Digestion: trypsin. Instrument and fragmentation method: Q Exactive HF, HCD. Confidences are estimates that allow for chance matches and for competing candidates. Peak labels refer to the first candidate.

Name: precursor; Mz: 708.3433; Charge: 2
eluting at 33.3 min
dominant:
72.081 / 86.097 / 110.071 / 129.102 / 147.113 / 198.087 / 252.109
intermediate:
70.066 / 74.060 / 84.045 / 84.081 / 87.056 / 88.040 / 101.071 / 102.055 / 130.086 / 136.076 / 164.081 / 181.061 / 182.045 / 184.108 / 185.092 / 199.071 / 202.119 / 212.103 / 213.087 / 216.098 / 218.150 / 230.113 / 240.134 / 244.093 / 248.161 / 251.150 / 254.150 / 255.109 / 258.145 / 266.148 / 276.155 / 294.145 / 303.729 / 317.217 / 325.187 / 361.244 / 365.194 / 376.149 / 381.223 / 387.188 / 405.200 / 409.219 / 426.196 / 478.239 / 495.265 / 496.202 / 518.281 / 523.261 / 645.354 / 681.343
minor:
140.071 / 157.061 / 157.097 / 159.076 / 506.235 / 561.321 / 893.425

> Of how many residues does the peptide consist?
Residues: 12.

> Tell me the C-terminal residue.
K, lysine.

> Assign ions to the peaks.
y1 147.113, y2 276.155, y3 405.200, y4 518.281, y5 681.343, y7 893.425, b2 159.076, b4 409.219, b5 523.261, y1-H2O 129.102, y1-NH3 130.086, y2-H2O 258.145, y3-H2O 387.188, b3-H2O 254.150, b5-NH3 506.235, a4 381.223, a5 495.265, internal-NP-CO 184.108, internal-PD-CO 185.092, internal-NP 212.103, internal-PD 213.087, internal-LH 251.150, internal-HN 252.109, internal-LHN 365.194, internal-PDY 376.149, imm(P) 70.066, imm(E-H2O) 84.045, imm(K-NH3) 84.081, imm(L/I) 86.097, imm(N) 87.056, imm(D) 88.040, imm(E) 102.055, imm(H) 110.071, imm(Y) 136.076

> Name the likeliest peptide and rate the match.
ASLHNPDYLEEK
Estimated confidence: secure